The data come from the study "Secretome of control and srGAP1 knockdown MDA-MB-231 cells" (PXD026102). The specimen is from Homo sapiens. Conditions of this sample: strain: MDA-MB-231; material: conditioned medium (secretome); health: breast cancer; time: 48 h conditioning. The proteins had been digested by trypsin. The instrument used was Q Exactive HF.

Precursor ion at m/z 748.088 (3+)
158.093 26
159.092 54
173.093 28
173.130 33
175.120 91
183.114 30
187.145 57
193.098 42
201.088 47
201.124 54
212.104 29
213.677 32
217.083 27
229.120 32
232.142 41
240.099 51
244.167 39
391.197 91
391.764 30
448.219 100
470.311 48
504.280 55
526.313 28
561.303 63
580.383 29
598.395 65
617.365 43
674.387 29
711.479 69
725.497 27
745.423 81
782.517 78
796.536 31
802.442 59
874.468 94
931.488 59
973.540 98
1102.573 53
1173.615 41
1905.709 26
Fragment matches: 158.093 (y1-NH3) | 173.093 (EA-CO internal) | 173.130 (SL-CO internal) | 175.120 (y1) | 183.114 (SL-H2O internal) | 201.088 (EA internal) | 201.124 (SL internal) | 217.083 (SE internal) | 229.120 (EV internal) | 391.197 (y3) | 391.764 (b7^2+) | 504.280 (y4) | 526.313 (b10-H2O^2+) | 580.383 (b5-H2O) | 598.395 (b5) | 617.365 (y5) | 711.479 (b6) | 745.423 (y6) | 782.517 (b7) | 874.468 (y7) | 973.540 (y8) | 1102.573 (y9) | 1173.615 (y10)
Likeliest peptide: [+57.0215]-KIVSLLAASEAEVEQLLSER [0.70]; or none of these [0.30]
Precursor neutral mass: 2241.242 Da